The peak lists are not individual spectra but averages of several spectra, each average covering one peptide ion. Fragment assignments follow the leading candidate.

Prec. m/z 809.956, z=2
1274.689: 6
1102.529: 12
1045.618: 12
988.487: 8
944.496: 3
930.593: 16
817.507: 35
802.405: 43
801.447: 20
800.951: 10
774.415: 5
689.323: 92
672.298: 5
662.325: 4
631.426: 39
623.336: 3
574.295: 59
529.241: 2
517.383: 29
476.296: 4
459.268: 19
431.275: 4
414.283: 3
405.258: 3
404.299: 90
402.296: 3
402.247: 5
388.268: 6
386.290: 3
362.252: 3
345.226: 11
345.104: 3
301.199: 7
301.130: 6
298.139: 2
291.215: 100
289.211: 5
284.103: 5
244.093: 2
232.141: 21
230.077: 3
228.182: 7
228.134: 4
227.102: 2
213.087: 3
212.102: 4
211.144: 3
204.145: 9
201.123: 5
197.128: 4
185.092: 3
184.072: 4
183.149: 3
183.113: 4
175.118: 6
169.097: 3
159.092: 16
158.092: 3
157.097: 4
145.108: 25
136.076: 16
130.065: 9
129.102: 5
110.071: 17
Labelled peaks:
291.215  y1
404.299  y2
517.383  y3
631.426  y4
817.507  y5
930.593  y6
1045.618  y7
1274.689  y9
232.141  b1
345.226  b2
459.268  b3
574.295  b4
689.323  b5
802.405  b6
988.487  b7
1102.529  b8
386.290  y2-H2O
672.298  b5-NH3
204.145  a1
431.275  a3
774.415  a6
800.951  p-H2O^2
801.447  p-NH3^2
228.134  int(IN)
230.077  int(ND)
301.130  int(WN)
345.104  int(NDD)
529.241  int(DIWN)
159.092  imm W
145.108  tag ion
Candidates, best first:
- [iTRAQ4plex]-SINDDIWNILK[iTRAQ4plex]	very strong
Modified residues: an iTRAQ 4-plex tag on the N-terminus and an iTRAQ 4-plex tag on K11 | Molecular formula: C68[13C]6H119N17[15N]2O21 | Cleavages seen: 10 of 10 | Order not fixed by the main ion series: none

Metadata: Species sampled: Plasmodium falciparum. Fragmentation | HCD.